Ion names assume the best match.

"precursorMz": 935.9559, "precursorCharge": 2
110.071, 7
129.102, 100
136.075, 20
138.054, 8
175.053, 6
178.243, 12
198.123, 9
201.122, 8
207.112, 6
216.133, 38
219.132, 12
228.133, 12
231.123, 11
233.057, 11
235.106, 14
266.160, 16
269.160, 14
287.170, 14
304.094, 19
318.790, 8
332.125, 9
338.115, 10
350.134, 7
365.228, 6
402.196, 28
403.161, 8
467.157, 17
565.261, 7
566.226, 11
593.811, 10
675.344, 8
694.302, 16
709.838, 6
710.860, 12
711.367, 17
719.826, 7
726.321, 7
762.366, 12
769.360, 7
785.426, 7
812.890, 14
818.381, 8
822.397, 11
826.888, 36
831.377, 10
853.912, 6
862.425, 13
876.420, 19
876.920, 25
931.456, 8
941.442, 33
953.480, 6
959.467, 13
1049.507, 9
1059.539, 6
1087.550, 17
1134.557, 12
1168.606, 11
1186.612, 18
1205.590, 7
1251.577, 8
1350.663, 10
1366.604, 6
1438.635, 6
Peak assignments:
y2 +VT 219.132
y9 1049.507
b2 +SK 216.133
b3 +A 287.170
b4 +D 402.196
b5 +Y 565.261
b6 +E 694.302
b7 +K 822.397
b9 +HK 1087.550
b10 +V 1186.612
b10^2+ 593.811
b11^2+ +Y 675.344
b12^2+ +A 710.860
b13^2+ +C 762.366
b14^2+ +E 826.888
b15^2+ +V 876.420
y2-H2O 201.122
b2-H2O 198.123
b3-H2O 269.160
b8-H2O 941.442
b10-H2O 1168.606
b14-NH3^2+ 818.381
internal AC 175.053
internal YA-CO 207.112
internal CE 233.057
internal YA 235.106
internal KH 266.160
internal ACE 304.094
internal CEV 332.125
internal YAC 338.115
internal ADY 350.134
internal HKV 365.228
internal ACEV 403.161
internal YACE 467.157
imm. H 110.071
imm. Y 136.075
b12^2+ isotope 711.367
b15^2+ isotope 876.920
Suggested sequence: SKADYEKHKVYACEVT - 0.99
PTMs: none | Precursor error: +2.2 ppm | Bond coverage: 13 of 15 | Precursor neutral mass: 1869.897 Da | Stretches of unproven order: S1-K2, H8-K9

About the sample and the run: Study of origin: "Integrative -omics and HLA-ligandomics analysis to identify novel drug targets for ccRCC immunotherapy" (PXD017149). The sample was taken from Homo sapiens. The sample: material: tumor tissue; clinical group: clear cell renal cell carcinoma; extract: HLA class II peptides (Tü39 and L243 immunoprecipitation). Enzyme field: none; sample not digested. Instrument: LTQ Orbitrap (fragmentation by HCD).